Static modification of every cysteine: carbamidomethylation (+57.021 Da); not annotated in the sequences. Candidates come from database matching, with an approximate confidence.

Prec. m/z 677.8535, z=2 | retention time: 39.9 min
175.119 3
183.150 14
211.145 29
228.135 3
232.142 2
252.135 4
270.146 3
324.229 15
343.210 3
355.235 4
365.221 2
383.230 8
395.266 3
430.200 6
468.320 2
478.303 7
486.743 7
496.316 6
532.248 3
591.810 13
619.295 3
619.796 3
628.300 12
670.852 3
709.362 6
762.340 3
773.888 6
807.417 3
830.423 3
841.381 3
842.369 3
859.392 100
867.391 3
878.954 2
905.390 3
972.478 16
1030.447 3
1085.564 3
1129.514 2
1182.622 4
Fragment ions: 175.12 -> y1 +R, 232.14 -> y2 +G, 532.25 -> y5 +NGE, 762.34 -> y7 +TE, 859.39 -> y8 +P, 430.20 -> y8²⁺, 972.48 -> y9 +L, 486.74 -> y9²⁺, 1085.56 -> y10 +L, 1182.62 -> y11 +P, 591.81 -> y11²⁺, 270.15 -> b3 +ATP, 383.23 -> b4 +L, 496.32 -> b5 +L, 841.38 -> y8-H2O, 842.37 -> y8-NH3, 252.14 -> b3-H2O, 365.22 -> b4-H2O, 478.30 -> b5-H2O, 355.24 -> a4, 468.32 -> a5, 183.15 -> internal PL-CO, 211.15 -> internal PL, 324.23 -> internal PLL
Shortlist:
1. ATPLLPTENGEGR: 99%
Modifications: none
Formula: C57H95N17O21
Explained intensity: 81%
Bond coverage: 8 of 12
Protein: Interleukin-1 receptor-associated kinase-like 2 (IRAK2, O43187)
Order taken from the database: A1-T2, T7-E8, N9-E11

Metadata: The sample material stems from Homo sapiens. Which fragmentation method? HCD.